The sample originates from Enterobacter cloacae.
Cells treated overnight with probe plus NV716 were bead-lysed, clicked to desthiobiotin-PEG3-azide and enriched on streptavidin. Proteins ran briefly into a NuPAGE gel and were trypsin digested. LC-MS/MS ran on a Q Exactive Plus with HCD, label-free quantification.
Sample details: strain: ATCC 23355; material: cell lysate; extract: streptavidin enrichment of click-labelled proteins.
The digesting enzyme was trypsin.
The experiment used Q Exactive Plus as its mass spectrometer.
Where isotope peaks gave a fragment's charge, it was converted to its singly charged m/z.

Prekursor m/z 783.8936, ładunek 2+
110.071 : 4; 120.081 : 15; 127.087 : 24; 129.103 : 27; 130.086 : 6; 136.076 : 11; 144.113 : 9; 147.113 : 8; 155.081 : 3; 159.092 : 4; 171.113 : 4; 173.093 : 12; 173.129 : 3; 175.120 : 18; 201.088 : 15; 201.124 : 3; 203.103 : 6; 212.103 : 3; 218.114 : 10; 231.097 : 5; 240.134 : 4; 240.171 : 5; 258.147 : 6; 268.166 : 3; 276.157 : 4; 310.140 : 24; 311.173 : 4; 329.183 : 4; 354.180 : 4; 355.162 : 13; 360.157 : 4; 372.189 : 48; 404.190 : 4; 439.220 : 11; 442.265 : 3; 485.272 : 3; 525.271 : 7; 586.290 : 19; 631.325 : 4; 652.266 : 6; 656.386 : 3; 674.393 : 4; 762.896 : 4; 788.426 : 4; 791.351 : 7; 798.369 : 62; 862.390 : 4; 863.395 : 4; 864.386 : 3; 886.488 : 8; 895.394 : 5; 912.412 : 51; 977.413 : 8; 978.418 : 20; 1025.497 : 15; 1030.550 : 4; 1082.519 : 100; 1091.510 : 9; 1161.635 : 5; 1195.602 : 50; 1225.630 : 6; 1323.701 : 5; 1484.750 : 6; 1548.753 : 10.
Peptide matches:
* AEK(carb)LGINPDFYEK, probability 0.90
Mods: carbamylation on K3; Formula: C71H107N17O23; Calculated mass: 1565.7726 Da; Mass error: +0.0 ppm; Protein: Lon protease (lon, A0A7H8UKE8); Location: 649-661; Neutral mass: 1565.773 Da; Order not shown by the fragments: A1-E2, P8-D9
Peak assignments:
ion	m/z
imm(F)	120.081
y1-H2O	129.103
y1-NH3	130.086
imm(Y)	136.076
y1	147.113
internal LG	171.113
a2	173.093
b2	201.088
internal NP	212.103
y2-H2O	258.147
y2	276.157
b3-H2O	354.180
b3-NH3	355.162
internal PDF	360.157
b3	372.189
y3	439.220
b4	485.272
b5-NH3	525.271
y4	586.290
internal PDFYE	652.266
y6	798.369
y7-NH3	895.394
y7	912.412
y8	1025.497
y9	1082.519
y10	1195.602